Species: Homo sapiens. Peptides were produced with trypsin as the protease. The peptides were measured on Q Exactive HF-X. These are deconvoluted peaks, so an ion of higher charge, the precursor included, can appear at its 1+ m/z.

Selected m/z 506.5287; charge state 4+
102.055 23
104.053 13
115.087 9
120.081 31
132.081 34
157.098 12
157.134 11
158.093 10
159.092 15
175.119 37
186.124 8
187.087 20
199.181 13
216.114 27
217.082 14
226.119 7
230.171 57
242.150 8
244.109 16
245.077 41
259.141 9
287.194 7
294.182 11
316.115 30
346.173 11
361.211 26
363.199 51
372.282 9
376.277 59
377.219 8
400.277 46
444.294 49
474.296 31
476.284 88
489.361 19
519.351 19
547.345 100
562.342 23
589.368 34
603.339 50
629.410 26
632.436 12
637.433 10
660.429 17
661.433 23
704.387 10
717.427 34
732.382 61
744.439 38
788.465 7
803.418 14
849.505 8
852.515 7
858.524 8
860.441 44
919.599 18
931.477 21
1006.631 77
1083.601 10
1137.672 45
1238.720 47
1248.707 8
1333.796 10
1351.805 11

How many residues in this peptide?
It has 14 residues.

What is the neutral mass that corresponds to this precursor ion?
Using (m/z − 1.00728) × 4, the mass is 2022.086 Da.

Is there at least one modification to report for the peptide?
Yes, the peptide bears a TMT 6/10/11-plex tag on K11 and a TMT 6/10/11-plex tag on K14.

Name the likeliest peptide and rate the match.
GWDEALLTMSK(tmt)GEK(tmt) (99%)

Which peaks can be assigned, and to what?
[(102.055, "E immonium"), (104.053, "M immonium"), (159.092, "W immonium"), (216.114, "a2"), (230.171, "intact tag"), (244.109, "b2"), (316.115, "internal-DEA"), (376.277, "y1"), (562.342, "y3"), (919.599, "y4"), (1006.631, "y5"), (1137.672, "y6"), (1238.720, "y7"), (1333.796, "y8-18"), (1351.805, "y8")]

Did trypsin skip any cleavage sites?
1, C-terminal to K11.

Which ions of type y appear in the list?
y1, y3, y4, y5, y6, y7 and y8.

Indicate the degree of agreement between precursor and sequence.
The calculated m/z is 506.5288, so the error is -0.2 ppm.

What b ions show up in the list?
b2.